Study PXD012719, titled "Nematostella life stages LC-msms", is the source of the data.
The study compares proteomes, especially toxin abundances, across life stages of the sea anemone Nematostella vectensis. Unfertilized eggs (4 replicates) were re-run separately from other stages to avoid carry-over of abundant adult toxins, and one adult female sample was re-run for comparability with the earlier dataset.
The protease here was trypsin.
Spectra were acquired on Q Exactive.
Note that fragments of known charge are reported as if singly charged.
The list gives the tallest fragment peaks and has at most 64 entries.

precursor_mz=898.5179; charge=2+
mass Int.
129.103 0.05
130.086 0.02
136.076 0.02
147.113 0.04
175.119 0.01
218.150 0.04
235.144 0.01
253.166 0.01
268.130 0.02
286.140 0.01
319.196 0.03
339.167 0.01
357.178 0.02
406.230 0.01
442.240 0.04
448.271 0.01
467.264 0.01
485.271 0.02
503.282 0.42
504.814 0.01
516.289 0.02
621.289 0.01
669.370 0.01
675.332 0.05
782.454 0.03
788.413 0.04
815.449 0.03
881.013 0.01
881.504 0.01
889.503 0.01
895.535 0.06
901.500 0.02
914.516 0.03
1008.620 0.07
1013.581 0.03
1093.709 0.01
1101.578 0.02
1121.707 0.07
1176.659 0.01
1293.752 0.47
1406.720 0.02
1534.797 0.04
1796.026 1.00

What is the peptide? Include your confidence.
LRGDINILLIGDPSTAK
Certainty: very high, 99%
Alternatives: none in contention

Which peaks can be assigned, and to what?
y1-H2O	129.10
y1-NH3	130.09
y1	147.11
y2	218.15
b2-NH3	253.17
GDI internal	286.14
y3	319.20
PSTA internal	357.18
y4	406.23
b4	442.24
b8^2	448.27
y5-H2O	485.27
y5	503.28
b9^2	504.81
b6	669.37
y7	675.33
b7	782.45
y8	788.41
p-H2O^2	889.50
b8	895.54
y9	901.50
b9	1008.62
a10	1093.71
b10	1121.71
b12	1293.75
p	1796.03

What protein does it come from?
DNA replication licensing factor MCM3 (NEMVEDRAFT_v1g215383, A7SPE9), residues 331 to 347; the same sequence is also encoded elsewhere (other genes: 1).